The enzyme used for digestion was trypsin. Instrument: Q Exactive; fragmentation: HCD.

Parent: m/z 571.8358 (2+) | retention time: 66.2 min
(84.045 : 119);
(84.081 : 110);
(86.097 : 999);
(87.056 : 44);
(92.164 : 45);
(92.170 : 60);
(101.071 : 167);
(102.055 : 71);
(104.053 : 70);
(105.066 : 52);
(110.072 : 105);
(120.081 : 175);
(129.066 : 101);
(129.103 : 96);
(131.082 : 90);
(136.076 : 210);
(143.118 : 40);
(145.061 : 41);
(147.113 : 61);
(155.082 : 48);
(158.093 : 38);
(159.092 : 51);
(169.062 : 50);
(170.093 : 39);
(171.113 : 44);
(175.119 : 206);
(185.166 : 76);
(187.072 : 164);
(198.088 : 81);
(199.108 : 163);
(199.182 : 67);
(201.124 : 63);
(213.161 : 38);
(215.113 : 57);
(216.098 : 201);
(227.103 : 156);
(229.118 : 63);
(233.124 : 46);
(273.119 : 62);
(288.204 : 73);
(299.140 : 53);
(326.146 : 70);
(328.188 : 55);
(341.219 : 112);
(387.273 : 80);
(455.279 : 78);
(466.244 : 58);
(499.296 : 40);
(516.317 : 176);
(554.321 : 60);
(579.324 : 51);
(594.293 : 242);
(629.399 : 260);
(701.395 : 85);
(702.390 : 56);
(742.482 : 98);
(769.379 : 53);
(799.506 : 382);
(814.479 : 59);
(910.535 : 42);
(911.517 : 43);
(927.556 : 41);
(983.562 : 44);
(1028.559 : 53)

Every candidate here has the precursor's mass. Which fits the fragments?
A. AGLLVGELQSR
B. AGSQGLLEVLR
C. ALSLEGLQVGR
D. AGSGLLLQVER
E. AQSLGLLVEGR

The answer is AGSQGLLEVLR, option B. Count of matched b and y ions: 2 for A, 10 for B, 2 for C, 6 for D and 2 for E.

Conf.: 99%
Identified fragments:
175.12 → y1 +R
288.20 → y2 +L
387.27 → y3 +V
516.32 → y4 +E
629.40 → y5 +L
742.48 → y6 +L
799.51 → y7 +G
927.56 → y8 +Q
129.07 → b2 +AG
216.10 → b3 +S
158.09 → y1-NH3
910.54 → y8-NH3
455.28 → y8-H2O++
198.09 → b3-H2O
326.15 → b4-H2O
101.07 → a2
143.12 → int(GL-CO)
145.06 → int(GS)
171.11 → int(GL)
185.17 → int(VL-CO)
201.12 → int(EV-CO)
213.16 → int(VL)
229.12 → int(EV)
273.12 → int(GSQ)
84.05 → Imm-E-H2O
86.10 → Imm-L/I
102.06 → Imm-E